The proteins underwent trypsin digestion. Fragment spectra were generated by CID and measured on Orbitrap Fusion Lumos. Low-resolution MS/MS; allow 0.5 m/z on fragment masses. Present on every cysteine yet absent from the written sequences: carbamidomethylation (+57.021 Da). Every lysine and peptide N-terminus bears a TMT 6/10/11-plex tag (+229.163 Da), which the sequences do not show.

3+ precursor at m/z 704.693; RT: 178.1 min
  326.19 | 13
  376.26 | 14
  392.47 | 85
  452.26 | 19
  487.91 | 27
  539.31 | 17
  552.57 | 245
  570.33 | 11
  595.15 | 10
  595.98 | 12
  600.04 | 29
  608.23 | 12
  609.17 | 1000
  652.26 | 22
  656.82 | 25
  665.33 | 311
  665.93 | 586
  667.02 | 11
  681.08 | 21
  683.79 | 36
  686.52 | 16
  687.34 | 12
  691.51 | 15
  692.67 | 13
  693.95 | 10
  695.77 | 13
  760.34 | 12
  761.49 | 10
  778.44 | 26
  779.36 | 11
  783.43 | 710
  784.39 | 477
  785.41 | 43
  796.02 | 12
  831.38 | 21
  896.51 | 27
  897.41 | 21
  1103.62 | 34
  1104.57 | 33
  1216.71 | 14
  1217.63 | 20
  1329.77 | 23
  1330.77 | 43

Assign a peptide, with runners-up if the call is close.
1. MQDSSPVELLPFSPQAH (0.99)

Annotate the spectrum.
392.47 -> y7++, 487.91 -> b7++, 539.31 -> y5+, 552.57 -> b8++, 600.04 -> b9-H2O++, 609.17 -> b9++, 665.33 -> b10++, 778.44 -> b5+, 779.36 -> b5+ iso1, 783.43 -> y7+, 896.51 -> y8+, 1103.62 -> b8+, 1329.77 -> b10+

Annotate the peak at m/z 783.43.
You are looking at y7+ at m/z 783.43, which corresponds to the last 7 residues (PFSPQAH), charge 1+.